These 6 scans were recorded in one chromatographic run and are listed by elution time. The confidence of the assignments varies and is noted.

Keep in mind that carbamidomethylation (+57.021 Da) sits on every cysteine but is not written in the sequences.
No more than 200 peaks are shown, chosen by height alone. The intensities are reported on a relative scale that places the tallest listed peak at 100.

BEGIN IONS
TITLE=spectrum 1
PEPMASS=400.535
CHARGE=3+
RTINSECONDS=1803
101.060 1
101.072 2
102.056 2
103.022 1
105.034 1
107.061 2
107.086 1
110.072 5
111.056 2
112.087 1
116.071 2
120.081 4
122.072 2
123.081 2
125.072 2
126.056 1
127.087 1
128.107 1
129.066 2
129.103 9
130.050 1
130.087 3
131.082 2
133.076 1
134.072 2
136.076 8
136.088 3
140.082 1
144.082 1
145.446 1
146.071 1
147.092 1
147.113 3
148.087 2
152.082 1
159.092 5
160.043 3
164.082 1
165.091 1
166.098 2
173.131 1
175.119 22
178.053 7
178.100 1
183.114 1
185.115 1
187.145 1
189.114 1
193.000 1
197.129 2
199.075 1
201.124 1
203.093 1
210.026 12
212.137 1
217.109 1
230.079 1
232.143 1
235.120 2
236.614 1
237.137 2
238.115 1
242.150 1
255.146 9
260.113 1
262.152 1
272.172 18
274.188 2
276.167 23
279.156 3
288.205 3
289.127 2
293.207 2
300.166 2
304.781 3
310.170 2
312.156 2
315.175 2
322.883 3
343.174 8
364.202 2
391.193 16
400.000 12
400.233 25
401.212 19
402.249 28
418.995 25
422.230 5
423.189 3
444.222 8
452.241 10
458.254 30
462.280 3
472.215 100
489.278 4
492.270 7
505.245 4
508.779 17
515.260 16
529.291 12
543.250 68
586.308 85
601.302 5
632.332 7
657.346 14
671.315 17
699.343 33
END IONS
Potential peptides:
1. RGEEAAGAWPR [firm]
Calculated mass: 1198.5843 Da
Cleavages seen: 8 of 10
From protein: Seipin (CHLRE_17g723850v5, A0A2K3CQH2)
Neutral mass: 1198.583 Da
Ion assignments:
int. AG-CO 101.072
immonium E 102.056
immonium R-NH3 112.087
int. AG 129.066
immonium W 159.092
y1 175.119
b4(2+) 236.614
y2-NH3 255.146
y2 272.172
a3 315.175
b3 343.174
a4 444.222
y3 458.254
b4 472.215
a5 515.260
y4 529.291
b5 543.250
y5 586.308
y6 657.346
b7 671.315

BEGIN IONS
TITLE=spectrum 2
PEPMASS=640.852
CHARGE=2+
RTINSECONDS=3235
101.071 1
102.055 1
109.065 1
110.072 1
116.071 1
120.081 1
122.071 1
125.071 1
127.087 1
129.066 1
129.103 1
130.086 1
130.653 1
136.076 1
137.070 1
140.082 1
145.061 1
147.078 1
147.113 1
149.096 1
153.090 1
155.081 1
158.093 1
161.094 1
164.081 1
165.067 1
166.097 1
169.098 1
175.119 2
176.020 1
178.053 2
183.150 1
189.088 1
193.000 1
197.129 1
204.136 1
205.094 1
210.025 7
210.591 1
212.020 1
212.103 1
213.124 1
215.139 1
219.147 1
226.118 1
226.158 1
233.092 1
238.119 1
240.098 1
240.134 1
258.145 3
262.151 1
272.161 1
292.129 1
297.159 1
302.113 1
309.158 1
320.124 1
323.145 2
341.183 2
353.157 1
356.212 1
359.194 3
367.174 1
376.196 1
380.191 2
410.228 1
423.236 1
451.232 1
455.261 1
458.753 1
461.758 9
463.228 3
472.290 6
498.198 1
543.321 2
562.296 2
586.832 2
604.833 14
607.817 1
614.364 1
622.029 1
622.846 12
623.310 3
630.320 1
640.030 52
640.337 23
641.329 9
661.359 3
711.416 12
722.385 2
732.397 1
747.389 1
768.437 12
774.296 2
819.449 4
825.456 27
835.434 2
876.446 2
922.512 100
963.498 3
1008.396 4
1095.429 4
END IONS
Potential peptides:
1. SGLTPGGPAAPLSR [firm]
Calculated mass: 1279.6884 Da
Cleavages seen: 11 of 13
From protein: Patatin (CHLRE_06g262400v5, A0A2K3DMS3)
Neutral mass: 1279.689 Da
Ion assignments:
int. PG-CO 127.087
b2 145.061
int. PG 155.081
y1-NH3 158.093
int. PA 169.098
y1 175.119
int. LT-H2O 197.129
int. PGG 212.103
int. LT 215.139
int. GPA 226.118
b3-H2O 240.134
b3 258.145
y2 262.151
int. GLT 272.161
int. PGGP 309.158
b4-H2O 341.183
y7(2+) 356.212
b4 359.194
int. PGGPA 380.191
int. PGGPAA 451.232
y4-NH3 455.261
y10(2+) 461.758
y4 472.290
y5 543.321
y6 614.364
y7 711.416
y8 768.437
y9 825.456
y10 922.512

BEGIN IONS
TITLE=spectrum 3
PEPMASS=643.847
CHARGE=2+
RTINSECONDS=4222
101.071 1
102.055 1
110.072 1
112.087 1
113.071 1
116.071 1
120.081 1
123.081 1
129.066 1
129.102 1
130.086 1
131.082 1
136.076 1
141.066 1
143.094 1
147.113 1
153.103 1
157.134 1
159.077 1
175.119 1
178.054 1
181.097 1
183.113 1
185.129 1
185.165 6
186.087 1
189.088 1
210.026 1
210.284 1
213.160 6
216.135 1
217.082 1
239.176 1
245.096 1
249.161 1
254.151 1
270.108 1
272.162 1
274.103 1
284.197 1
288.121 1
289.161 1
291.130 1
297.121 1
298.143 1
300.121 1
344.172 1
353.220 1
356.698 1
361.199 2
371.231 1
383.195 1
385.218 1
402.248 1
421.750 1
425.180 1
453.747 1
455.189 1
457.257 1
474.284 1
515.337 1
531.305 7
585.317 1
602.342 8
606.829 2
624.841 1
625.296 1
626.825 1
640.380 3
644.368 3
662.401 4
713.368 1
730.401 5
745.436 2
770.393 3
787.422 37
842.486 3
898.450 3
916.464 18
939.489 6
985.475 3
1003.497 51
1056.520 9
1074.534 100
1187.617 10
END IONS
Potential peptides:
1. VLASEGQAGLWR [tentative]
2. VIASEGQAGLWR [tentative]
The sequence fits with Ile and with Leu.
Neutral mass: 1285.679 Da
Ion assignments (first sequence):
immonium Q 101.071
immonium E 102.055
immonium R-NH3 112.087
int. AG 129.066
int. AS-CO 131.082
int. AS-H2O 141.066
int. LA-CO 157.134
int. AS 159.077
y1 175.119
int. LA 185.129
a2 185.165
int. GQ 186.087
int. SE-CO 189.088
b2 213.160
int. SE 217.082
int. LAS-H2O 254.151
int. ASE-H2O 270.108
int. LAS 272.162
int. SEG 274.103
b3 284.197
int. ASE 288.121
y2-NH3 344.172
b4-H2O 353.220
y2 361.199
b4 371.231
y3-NH3 457.257
y3 474.284
y4 531.305
y5-NH3 585.317
y5 602.342
y6-NH3 713.368
y6 730.401
y7-NH3 770.393
y7 787.422
y8-H2O 898.450
y8 916.464
y9 1003.497
y10-H2O 1056.520
y10 1074.534
y11 1187.617
Probable second peptide in the scan: IIRQEPSDSPM(+15.99)FIINR [z=3] - y2 289.161, y3 402.248, b5 640.380, y5 662.401, b8 939.489

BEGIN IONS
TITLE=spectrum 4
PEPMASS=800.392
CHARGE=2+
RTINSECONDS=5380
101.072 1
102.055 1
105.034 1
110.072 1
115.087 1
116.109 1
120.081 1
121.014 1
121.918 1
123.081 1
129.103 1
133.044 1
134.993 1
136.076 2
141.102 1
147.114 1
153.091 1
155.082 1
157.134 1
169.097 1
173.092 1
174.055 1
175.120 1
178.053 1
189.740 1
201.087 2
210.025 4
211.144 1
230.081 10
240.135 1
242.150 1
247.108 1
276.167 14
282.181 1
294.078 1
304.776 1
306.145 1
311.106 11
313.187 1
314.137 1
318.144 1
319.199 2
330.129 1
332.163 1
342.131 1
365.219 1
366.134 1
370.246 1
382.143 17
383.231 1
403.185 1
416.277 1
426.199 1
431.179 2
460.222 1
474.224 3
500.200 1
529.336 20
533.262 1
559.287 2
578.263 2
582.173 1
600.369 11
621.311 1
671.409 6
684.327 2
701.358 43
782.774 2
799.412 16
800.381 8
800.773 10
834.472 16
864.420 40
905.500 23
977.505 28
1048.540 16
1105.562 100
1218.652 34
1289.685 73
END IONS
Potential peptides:
1. YM(+15.99)ALGALYPAAADTR [firm]
Calculated mass: 1598.7763 Da
Cleavages seen: 9 of 14
Neutral mass: 1598.769 Da
Ion assignments:
immonium Y 136.076
int. PA-CO 141.102
int. PA 169.097
y1 175.120
int. PAA 240.135
int. ALG 242.150
b2-CH4SO 247.108
y2 276.167
b2 311.106
int. ALGA 313.187
b3-CH4SO 318.144
int. M(+15.99)AL 332.163
b3 382.143
int. PAAAD 426.199
b6-CH4SO 559.287
y7-NH3 684.327
y7 701.358
y8 864.420
y9 977.505
y10 1048.540
y11 1105.562
y12 1218.652
y13 1289.685

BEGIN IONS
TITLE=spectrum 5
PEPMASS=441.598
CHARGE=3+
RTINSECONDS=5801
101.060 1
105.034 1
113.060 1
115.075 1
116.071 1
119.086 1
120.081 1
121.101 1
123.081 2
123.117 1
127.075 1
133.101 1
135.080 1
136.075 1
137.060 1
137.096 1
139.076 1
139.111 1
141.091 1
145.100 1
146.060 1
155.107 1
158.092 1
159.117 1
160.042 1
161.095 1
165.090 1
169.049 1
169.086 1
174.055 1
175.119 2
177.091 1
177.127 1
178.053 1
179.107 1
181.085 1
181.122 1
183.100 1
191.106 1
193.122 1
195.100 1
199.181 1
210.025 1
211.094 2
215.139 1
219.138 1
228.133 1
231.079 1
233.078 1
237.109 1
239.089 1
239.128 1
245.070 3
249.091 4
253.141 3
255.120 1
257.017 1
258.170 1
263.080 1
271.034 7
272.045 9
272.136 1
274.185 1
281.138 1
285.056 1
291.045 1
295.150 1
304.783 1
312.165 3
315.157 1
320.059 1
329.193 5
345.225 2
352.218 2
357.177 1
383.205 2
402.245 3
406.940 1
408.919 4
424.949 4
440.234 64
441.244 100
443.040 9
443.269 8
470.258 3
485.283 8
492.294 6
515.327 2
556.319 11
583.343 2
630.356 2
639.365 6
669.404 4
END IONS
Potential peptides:
1. LIENIALAGVPGR [firm]
Calculated mass: 1321.7718 Da
Cleavages seen: 7 of 12
From protein: NADH:ubiquinone reductase (non-electrogenic) (CHLRE_16g691552v5, A0A2K3CWA6)
Neutral mass: 1321.772 Da
Ion assignments:
y1-NH3 158.092
y1 175.119
a2 199.181
int. AGV 228.133
y3-NH3 312.165
y3 329.193
int. IEN 357.177
b4 470.258
y5 485.283
y6 556.319
b5 583.343
y7 669.404

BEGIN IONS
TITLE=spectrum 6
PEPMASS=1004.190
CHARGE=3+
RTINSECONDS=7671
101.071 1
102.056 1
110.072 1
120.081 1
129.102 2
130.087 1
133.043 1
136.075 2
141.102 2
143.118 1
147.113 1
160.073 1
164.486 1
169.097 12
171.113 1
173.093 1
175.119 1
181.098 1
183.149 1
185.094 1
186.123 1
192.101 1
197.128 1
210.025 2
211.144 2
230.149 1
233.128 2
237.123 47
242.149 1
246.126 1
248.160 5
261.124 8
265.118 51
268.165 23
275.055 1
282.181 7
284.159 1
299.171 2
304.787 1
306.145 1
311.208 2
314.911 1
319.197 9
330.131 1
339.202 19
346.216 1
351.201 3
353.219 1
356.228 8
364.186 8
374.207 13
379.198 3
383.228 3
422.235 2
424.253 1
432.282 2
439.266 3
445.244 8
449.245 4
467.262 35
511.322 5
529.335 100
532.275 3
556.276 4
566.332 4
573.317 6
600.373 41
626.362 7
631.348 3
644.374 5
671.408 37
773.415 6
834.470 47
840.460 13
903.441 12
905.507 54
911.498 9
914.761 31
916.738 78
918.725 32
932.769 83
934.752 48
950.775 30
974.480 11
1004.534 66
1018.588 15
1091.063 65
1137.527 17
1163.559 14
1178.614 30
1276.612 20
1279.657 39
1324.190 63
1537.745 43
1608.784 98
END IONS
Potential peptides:
1. TYVPAVAQPYIAKAEETCLAYAAPLATK [firm]
Calculated mass: 3009.5521 Da
Cleavages seen: 19 of 27
From protein: Uncharacterized protein (CHLRE_09g405500v5, A0A2K3DF70)
Neutral mass: 3009.548 Da
Ion assignments:
immonium Q 101.071
immonium E 102.056
y1-H2O 129.102
y1-NH3 130.087
immonium C(cam) 133.043
immonium Y 136.075
int. PA-CO 141.102
int. AV-CO 143.118
y1 147.113
int. PA 169.097
int. AV 171.113
int. AT 173.093
int. PL-CO 183.149
int. VP 197.128
int. PL 211.144
y2-H2O 230.149
int. PY-CO 233.128
a2 237.123
int. AVA 242.149
y2 248.160
int. PY 261.124
b2 265.118
int. VPA 268.165
int. APL 282.181
int. VAQ 299.171
int. AYA 306.145
y3 319.197
int. AEE 330.131
int. PAVA 339.202
int. AAPL 353.219
b3 364.186
int. PYI 374.207
int. PLAT 383.228
y4 432.282
int. PYIA 445.244
int. PAVAQ 467.262
y5-H2O 511.322
y5 529.335
b5 532.275
y6 600.373
b6 631.348
int. PYIAKA 644.374
y7 671.408
y8 834.470
y9 905.507
y10 1018.588
y20(2+) 1091.063
y11 1178.614
y12 1279.657
y25(2+) 1324.190
y14 1537.745
y15 1608.784

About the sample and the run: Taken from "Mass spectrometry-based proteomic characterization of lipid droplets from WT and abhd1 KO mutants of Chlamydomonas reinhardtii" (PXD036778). Organism: Chlamydomonas reinhardtii. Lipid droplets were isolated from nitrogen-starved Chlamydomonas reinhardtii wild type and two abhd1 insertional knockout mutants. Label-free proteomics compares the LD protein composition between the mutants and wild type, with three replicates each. Recorded for this sample: material: isolated lipid droplets; treatment: nitrogen starvation; genotype: abhd1-2 knockout. Proteolysis was carried out with trypsin. Instrument = Q Exactive HF.